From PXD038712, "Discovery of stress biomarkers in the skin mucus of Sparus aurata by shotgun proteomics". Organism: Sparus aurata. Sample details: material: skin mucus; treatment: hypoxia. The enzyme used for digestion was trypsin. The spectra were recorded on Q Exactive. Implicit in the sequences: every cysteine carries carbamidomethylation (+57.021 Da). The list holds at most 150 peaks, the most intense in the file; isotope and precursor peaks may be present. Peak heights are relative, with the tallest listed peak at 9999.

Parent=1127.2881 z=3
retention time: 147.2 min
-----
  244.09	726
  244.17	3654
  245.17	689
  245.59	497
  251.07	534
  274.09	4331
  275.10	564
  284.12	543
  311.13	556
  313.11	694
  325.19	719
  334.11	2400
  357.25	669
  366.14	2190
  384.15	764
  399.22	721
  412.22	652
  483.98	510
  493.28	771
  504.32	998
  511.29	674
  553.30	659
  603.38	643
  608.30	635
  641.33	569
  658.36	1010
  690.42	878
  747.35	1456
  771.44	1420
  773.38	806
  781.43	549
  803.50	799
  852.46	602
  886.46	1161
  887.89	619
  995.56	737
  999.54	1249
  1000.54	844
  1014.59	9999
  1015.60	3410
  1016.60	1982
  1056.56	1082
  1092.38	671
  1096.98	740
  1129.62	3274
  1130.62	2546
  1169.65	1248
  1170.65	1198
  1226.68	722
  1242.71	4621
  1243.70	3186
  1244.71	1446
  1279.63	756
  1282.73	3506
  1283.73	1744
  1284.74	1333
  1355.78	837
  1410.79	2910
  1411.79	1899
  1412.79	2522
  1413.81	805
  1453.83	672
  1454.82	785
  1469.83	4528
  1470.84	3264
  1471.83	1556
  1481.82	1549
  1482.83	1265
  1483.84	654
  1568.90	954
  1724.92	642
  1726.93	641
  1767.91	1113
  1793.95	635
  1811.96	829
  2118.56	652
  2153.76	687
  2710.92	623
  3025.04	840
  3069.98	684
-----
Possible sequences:
* GLIDETTGLRLLQAQDSVGGILDPNLSVFLPK	high
Calculated mass: 3378.8399 Da | Error: +0.8 ppm | Share of listed intensity explained: 70% | Backbone bonds with an ion: 20 of 31 | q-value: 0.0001 | Source protein: Desmoplakin b (LOC115591463, A0A671W225) | Location: 1847-1878 | Residues the ladder does not order: G1-D4, E5-R10, Q15-D16, P24-N25, P31-K32
Fragment matches: int. QD (244.09) | y2 (244.17) | y2+i (245.17) | int. PNL (325.19) | y3 (357.25) | b4 (399.22) | int. PNLS (412.22) | y4 (504.32) | int. PNLSV (511.29) | y5 (603.38) | int. PNLSVF (658.36) | y6 (690.42) | y7 (803.50) | y9 (1014.59) | y9+i (1015.60) | y9+2i (1016.60) | b10 (1056.56) | y10 (1129.62) | y10+i (1130.62) | b11 (1169.65) | b11+i (1170.65) | y11 (1242.71) | y11+i (1243.70) | y11+2i (1244.71) | b12 (1282.73) | b12+i (1283.73) | b12+2i (1284.74) | y12 (1355.78) | b13 (1410.79) | b13+i (1411.79) | y13 (1412.79) | y13+i (1413.81) | a14 (1453.83) | a14+i (1454.82) | y14 (1469.83) | y14+i (1470.84) | y14+2i (1471.83) | b14 (1481.82) | b14+i (1482.83) | b14+2i (1483.84) | y15 (1568.90) | b16 (1724.92) | b17-18 (1793.95) | b17 (1811.96)